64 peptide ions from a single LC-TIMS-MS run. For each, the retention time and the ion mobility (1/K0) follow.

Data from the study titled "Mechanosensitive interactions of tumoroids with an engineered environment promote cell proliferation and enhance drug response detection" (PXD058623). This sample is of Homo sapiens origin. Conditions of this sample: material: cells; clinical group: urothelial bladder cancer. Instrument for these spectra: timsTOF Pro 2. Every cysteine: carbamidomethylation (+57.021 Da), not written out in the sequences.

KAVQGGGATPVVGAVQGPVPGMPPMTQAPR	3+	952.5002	30.2	1.031
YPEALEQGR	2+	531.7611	13.9	0.828
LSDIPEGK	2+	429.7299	11.3	0.756
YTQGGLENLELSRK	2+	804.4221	20.8	1.039
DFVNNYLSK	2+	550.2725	27.1	0.841
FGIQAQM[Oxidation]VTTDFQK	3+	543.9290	24.9	0.821
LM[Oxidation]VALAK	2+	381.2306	17.0	0.783
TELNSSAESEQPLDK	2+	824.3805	13.7	1.012
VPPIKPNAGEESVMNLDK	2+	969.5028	24.1	1.138
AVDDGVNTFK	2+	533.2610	15.0	0.817
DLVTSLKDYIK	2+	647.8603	35.8	0.975
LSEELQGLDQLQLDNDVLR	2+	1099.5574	37.9	1.220
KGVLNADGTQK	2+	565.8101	9.9	0.844
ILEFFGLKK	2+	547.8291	32.3	0.872
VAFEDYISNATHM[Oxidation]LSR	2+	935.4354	29.4	1.152
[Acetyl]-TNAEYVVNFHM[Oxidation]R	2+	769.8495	33.1	1.003
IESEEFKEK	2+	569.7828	8.8	0.861
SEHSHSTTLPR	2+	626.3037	5.9	0.882
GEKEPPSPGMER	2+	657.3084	7.8	0.886
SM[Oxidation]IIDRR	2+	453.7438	7.0	0.773
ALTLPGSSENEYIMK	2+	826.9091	30.8	1.046
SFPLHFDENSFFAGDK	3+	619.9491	35.8	0.793
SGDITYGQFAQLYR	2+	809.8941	32.6	1.029
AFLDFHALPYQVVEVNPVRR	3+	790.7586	37.1	0.993
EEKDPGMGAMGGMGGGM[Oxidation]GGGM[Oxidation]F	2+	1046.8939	26.5	1.137
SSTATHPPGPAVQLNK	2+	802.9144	12.8	1.014
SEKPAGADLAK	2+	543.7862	7.0	0.836
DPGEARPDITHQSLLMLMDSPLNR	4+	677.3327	38.3	0.883
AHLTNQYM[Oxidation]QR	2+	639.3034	7.2	0.905
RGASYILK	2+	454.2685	11.6	0.775
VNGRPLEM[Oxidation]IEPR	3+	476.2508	15.3	0.765
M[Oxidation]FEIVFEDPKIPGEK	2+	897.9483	33.7	1.139
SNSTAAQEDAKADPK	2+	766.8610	5.5	1.030
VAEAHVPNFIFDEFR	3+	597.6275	36.8	0.804
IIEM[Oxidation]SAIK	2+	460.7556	21.3	0.803
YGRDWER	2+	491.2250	9.3	0.792
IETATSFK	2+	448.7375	14.2	0.766
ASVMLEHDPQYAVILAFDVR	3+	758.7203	39.9	1.000
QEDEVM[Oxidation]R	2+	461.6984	5.5	0.767
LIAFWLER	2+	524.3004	39.0	0.848
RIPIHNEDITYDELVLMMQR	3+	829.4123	36.6	1.038
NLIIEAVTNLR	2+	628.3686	38.1	0.945
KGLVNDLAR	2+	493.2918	13.5	0.834
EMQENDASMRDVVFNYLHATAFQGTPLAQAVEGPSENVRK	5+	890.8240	40.9	1.019
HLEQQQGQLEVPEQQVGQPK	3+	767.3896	16.8	0.961
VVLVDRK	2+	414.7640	8.9	0.766
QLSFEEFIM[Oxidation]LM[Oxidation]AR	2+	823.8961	40.8	1.045
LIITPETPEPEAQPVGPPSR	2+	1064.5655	29.4	1.153
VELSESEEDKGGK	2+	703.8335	7.9	0.961
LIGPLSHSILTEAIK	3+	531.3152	34.1	0.788
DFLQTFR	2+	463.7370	26.5	0.800
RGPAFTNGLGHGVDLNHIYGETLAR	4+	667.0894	30.7	0.912
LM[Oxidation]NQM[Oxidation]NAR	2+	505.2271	4.7	0.794
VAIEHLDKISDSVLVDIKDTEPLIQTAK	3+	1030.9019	38.0	1.200
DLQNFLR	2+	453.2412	31.0	0.781
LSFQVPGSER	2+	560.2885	26.1	0.846
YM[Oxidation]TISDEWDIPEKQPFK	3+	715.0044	30.9	0.894
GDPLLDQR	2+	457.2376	16.2	0.781
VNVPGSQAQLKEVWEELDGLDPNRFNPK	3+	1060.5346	39.9	1.137
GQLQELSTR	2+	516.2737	14.0	0.819
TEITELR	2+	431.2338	15.2	0.768
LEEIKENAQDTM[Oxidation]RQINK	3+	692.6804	12.6	0.898
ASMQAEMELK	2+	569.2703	24.7	0.861
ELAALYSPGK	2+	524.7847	22.1	0.833